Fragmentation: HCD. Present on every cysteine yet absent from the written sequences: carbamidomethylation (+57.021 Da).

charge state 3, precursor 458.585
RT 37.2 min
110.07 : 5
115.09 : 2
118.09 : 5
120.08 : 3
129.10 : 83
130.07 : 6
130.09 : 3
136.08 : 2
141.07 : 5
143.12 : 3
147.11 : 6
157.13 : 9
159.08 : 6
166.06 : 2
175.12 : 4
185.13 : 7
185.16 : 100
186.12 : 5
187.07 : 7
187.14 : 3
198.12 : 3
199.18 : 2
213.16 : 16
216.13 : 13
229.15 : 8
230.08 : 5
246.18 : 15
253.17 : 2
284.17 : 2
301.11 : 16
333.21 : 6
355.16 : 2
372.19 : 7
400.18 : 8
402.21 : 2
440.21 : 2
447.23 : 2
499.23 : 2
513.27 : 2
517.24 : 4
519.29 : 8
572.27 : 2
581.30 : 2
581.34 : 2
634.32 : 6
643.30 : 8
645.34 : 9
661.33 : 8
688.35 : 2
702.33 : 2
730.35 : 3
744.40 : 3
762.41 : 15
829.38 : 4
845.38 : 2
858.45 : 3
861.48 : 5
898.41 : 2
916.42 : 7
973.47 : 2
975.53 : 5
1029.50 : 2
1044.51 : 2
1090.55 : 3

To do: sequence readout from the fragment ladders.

A neutral mass of 1372.733 Da follows from the precursor at m/z 458.585 with charge 3+.

Take water plus a proton (19.018) as the start and read the y series from the C-terminus:
y1 118.09: +99.07 = V
y2 246.18: +128.09 = K
y3 333.21: +87.03 = S
y4 519.29: +186.08 = W
y5 634.32: +115.03 = D
y6 762.41: +128.09 = K
y7 861.48: +99.07 = V
y8 975.53: +114.05 = N
y9 1090.55: +115.02 = D
Subtract the last y ion from the whole peptide (MH+): 283.19 = an unread stretch

Reading from the N-terminal end, the b series starts at a proton (1.007):
b2 213.16: +212.15 = maybe L/I + V; order not shown
b(n) 513.27: +300.11 = maybe H + Y, or N + W; order not shown

Joining the ladders at b 213.16 and y 1090.55: 71.04 = A

Partial sequence: {212.15}ADNVKDWSKV.

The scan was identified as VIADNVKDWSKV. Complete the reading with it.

- VI: calculated 212.152, observed 212.15
Its calculated mass is 1372.735 Da, and the precursor gives 1372.733.

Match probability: 99%
Fragment annotation: 118.09: y1 | 246.18: y2 | 333.21: y3 | 519.29: y4 | 634.32: y5 | 762.41: y6 | 861.48: y7 | 975.53: y8 | 1090.55: y9 | 581.30: y10²⁺ | 213.16: b2 | 513.27: b5 | 229.15: y2-NH3 | 744.40: y6-H2O | 185.16: a2 | 157.13: int(IA-CO) | 159.08: int(AD-CO) | 185.13: int(IA) | 187.07: int(AD) | 198.12: int(SK-H2O) | 216.13: int(SK) | 230.08: int(DN) | 301.11: int(ADN) | 400.18: int(ADNV) | 402.21: int(WSK) | 517.24: int(KDWS)